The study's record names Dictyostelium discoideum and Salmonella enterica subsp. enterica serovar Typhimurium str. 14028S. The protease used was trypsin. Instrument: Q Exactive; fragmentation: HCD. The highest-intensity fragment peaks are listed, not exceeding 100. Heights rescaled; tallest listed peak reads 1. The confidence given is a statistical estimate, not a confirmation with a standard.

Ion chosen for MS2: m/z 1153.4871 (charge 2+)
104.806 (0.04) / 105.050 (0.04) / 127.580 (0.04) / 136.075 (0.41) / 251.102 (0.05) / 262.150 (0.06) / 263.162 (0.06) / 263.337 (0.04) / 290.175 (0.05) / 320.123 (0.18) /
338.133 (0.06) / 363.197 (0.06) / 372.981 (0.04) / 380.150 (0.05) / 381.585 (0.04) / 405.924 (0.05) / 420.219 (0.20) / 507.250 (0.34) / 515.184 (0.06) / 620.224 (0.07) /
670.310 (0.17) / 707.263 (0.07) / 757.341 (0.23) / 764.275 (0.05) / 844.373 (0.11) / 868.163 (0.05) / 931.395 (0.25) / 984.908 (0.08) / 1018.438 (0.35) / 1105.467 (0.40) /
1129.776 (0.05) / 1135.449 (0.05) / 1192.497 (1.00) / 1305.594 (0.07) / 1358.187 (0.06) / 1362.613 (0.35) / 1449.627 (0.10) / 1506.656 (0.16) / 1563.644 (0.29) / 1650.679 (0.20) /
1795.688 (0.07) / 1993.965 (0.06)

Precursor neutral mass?
The expression (m/z − 1.00728) × 2 evaluates to 2304.960 Da.

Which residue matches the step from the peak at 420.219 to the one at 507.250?
Taking the difference yields 87.031, in agreement with serine (S), residue mass 87.032.

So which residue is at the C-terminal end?
The residue is arginine (R).

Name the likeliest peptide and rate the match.
SSYSSGSSGGSGISSSSSSYSGTSR
Conf.: 99%

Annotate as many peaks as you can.
136.075: Imm-Y, 251.102: internal-SY, 262.150: y2, 320.123: b3-H2O, 338.133: b3, 363.197: y3, 420.219: y4, 507.250: y5, 670.310: y6, 757.341: y7, 844.373: y8, 931.395: y9, 984.908: y22(2+), 1018.438: y10, 1105.467: y11, 1192.497: y12, 1305.594: y13, 1362.613: y14, 1449.627: y15, 1506.656: y16

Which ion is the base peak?
At m/z 1192.497 the ion is y12, which denotes the last 12 residues (SSSSSSYSGTSR), charge 1+.